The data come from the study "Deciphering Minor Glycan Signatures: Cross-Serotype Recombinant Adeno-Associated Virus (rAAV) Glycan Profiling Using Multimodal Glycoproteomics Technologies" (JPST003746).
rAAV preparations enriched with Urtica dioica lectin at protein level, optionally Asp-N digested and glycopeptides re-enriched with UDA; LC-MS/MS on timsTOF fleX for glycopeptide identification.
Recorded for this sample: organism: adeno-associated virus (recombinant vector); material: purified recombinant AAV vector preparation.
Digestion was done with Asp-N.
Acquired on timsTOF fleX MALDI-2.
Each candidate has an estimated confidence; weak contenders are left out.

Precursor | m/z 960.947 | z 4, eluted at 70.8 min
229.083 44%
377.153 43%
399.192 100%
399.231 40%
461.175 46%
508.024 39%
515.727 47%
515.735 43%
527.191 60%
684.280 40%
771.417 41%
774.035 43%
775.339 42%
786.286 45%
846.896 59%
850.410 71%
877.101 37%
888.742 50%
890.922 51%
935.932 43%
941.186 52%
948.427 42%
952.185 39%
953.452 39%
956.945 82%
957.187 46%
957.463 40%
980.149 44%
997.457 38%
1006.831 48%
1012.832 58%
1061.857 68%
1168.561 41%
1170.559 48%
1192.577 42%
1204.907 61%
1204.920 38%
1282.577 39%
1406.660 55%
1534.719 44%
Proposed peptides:
1) DNNNSNFTWTGASKYNLNGRESIINPGTAM[+15.9949]ASHKD (55%)
Measured neutral mass: 3839.759 Da
Ion assignments: {"399.192": "y3", "527.191": "b5-18", "515.735": "y10^2", "775.339": "y7", "957.463": "y18^2"}